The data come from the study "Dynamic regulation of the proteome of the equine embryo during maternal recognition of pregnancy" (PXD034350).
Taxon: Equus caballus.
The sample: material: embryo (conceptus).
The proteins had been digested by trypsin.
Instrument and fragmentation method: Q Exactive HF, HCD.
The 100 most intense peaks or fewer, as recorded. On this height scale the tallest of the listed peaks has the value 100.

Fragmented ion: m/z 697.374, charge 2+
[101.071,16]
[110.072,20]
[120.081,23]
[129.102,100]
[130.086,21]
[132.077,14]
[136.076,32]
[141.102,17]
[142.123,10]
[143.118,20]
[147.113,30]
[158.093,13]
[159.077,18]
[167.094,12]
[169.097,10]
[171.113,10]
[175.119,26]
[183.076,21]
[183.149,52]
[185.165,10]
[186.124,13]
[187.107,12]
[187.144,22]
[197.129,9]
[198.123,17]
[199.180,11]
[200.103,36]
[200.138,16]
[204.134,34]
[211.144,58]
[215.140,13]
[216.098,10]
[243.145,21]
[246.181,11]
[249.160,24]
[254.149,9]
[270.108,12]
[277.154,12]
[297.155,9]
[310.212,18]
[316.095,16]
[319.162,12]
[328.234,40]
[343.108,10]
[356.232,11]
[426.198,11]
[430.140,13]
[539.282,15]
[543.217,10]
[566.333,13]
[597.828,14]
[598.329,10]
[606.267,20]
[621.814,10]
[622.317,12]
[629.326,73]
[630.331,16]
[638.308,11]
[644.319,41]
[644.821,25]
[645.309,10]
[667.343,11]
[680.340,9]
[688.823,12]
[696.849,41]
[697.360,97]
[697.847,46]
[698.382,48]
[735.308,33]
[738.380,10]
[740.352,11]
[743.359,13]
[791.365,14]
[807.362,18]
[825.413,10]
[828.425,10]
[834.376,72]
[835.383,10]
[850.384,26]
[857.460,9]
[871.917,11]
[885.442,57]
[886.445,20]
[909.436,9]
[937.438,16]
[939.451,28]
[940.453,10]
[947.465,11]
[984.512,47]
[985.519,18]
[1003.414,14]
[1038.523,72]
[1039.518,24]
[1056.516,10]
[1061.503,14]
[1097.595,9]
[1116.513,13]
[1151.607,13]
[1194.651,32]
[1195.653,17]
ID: AQPLVGAQPNVD[Carbamidomethyl]K
Confidence in the match: 0.70
Precursor neutral mass: 1392.733 Da
Annotated peaks: y1-H2O = 129.102 | y5 = 629.326 | y8 = 885.442 | y9 = 984.512 | b2 = 200.103 | y11 = 1194.651 | y1 = 147.113 | b2-NH3 = 183.076 | y1-NH3 = 130.086 | y8 13C = 886.445 | y9 13C = 985.519 | internal PLV = 310.212 | y11 13C = 1195.653 | y5 13C = 630.331 | immonium Q = 101.071 | y11++ = 597.828 | b6 = 566.333 | y2 = 319.162 | y6-NH3 = 740.352 | y7 = 828.425 | y11++ 13C = 598.329 | y10 = 1097.595 | b3 = 297.155